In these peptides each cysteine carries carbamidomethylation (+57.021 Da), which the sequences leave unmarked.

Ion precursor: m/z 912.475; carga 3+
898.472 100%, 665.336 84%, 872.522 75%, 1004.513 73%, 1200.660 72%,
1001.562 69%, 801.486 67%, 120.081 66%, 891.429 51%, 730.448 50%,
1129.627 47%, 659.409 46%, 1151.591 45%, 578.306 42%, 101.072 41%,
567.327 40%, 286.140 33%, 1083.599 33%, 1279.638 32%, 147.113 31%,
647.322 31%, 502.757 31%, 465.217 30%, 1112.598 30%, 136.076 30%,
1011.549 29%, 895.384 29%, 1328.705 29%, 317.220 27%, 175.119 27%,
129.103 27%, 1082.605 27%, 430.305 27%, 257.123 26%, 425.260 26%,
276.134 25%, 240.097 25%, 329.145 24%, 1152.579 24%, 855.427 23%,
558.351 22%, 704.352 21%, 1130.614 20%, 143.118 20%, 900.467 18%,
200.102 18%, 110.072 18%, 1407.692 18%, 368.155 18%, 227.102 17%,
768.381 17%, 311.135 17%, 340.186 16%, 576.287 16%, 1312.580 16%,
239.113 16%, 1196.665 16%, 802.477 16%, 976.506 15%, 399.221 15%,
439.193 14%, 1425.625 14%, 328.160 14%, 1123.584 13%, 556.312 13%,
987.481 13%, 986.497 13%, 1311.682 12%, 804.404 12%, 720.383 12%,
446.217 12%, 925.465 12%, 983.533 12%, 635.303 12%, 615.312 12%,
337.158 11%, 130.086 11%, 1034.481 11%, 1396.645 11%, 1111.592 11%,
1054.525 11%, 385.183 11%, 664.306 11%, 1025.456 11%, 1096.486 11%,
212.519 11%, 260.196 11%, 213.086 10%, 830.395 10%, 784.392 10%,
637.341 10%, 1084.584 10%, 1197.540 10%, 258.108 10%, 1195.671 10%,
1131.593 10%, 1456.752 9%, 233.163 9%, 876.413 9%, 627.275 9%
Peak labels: y1 (147.113); y2 (260.196); y3 (317.220); y4 (430.305); y5 (558.351); y6 (659.409); y7 (730.448); y8 (801.486); y9 (872.522); y10 (1001.562); y11 (1129.627); y12 (1200.660); y13 (1328.705); y14 (1456.752); b3 (200.102); b4 (337.158); b5 (465.217); b6 (578.306); b7 (665.336); b9 (891.429); b9^2+ (446.217); b10 (1004.513); b10^2+ (502.757); b11 (1151.591); b11^2+ (576.287); b12 (1279.638); b13 (1407.692); b13^2+ (704.352); b14^2+ (768.381); y1-18 (129.103); y1-17 (130.086); y10-18 (983.533); y11-18 (1111.592); y11-17 (1112.598); y11-18^2+ (556.312); y13-17 (1311.682); y14-17^2+ (720.383); y15-17^2+ (784.392); b7-18 (647.322); b10-18 (986.497); b10-17 (987.481); a7 (637.341); a11 (1123.584); internal PE (227.102); internal QE-18 (240.097); internal QQ (257.123); internal QE (258.108); internal FQ (276.134); internal AQE-18 (311.135); internal QQA (328.160); internal AQE (329.145); internal PEL (340.186); internal QQQ (385.183); internal PELFQ (615.312); immonium Q (101.072); immonium H (110.072); immonium F (120.081)
Assignment: AAGHQLSPELFQQQAQEAAATQLGLK (almost certain)
Mods: none | Elemental formula: C119H191N35O39 | Monoisotopic mass: 2734.4038 Da | Explained intensity: 66% | Bonds covered: 22 of 25 | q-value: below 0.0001 | Species: Mus musculus | Observed mass: 2734.403 Da | Residues the ladder does not order: A1-G3, P8-E9

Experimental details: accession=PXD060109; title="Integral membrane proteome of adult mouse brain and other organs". The material is from Mus musculus. The sample: genotype: wild type; material: bladder; extract: integral membrane fraction (carbonate-extracted); time: adult. The digestion used trypsin.